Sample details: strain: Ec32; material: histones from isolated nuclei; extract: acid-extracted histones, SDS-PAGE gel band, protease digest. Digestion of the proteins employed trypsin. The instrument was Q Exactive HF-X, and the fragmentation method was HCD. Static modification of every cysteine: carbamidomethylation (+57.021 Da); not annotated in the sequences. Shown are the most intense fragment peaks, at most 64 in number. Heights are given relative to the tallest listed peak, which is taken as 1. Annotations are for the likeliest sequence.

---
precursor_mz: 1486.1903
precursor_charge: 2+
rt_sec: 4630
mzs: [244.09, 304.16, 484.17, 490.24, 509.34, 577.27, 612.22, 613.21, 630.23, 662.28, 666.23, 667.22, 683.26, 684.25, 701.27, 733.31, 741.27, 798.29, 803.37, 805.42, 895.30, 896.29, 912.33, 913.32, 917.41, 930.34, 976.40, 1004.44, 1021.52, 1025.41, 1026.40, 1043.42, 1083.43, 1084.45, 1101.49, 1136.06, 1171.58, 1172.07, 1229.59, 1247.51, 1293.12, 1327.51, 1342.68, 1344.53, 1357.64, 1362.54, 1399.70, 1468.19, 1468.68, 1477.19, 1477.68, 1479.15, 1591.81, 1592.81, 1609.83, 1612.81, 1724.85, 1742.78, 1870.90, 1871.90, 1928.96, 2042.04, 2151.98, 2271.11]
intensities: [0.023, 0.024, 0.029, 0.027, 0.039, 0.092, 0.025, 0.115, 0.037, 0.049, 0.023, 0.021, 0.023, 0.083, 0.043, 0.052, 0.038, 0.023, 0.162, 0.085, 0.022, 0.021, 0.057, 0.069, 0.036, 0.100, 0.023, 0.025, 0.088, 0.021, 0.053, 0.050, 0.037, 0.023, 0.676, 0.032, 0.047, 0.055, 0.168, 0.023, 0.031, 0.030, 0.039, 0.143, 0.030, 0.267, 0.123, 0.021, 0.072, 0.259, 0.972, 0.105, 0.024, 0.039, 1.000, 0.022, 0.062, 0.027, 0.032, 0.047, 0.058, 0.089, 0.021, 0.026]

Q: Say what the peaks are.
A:
ion	m/z
y2 +ER	304.16
y3 +W	490.24
y4 +S	577.27
y6 +PE	803.37
y7 +N	917.41
y8 +S	1004.44
y9 +P	1101.49
y10 +K	1229.59
y11 +L	1342.68
y12 +G	1399.70
y14 +PL	1609.83
y14^2	805.42
y15 +D	1724.85
y17 +GF	1928.96
y18 +L	2042.04
y18^2	1021.52
y21 +GGD	2271.11
y21^2	1136.06
y22^2 +A	1171.58
y24^2 +NE	1293.12
y25^2 +E	1357.64
b5	630.23
b6 +A	701.27
b9 +GGD	930.34
b10 +L	1043.42
b12 +GF	1247.51
b13 +D	1362.54
b17	1742.78
y14-18	1591.81
y14-17	1592.81
b4-17	484.17
b5-18	612.22
b5-17	613.21
b6-18	683.26
b6-17	684.25
b7-17	741.27
b8-17	798.29
b9-18	912.33
b9-17	913.32
b10-18	1025.41
b10-17	1026.40
b13-18	1344.53
b21-17	2151.98
prec-18^2	1477.19
prec-17^2	1477.68
internal EN	244.09
internal PLGLK	509.34

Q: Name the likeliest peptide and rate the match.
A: {"QEENEAGGDLGFDPLGLKPSNPESWER": "99%"}

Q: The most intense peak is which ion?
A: m/z 1609.83: y14, the last 14 residues (PLGLKPSNPESWER), charge 1+.

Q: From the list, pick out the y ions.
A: y2, y3, y4, y6, y7, y8, y9, y10, y11, y12, y14, y15, y17, y18, y21, y22, y24 and y25.

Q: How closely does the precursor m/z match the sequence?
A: Taking 1486.1889 as the calculated m/z, the error equals +1.0 ppm.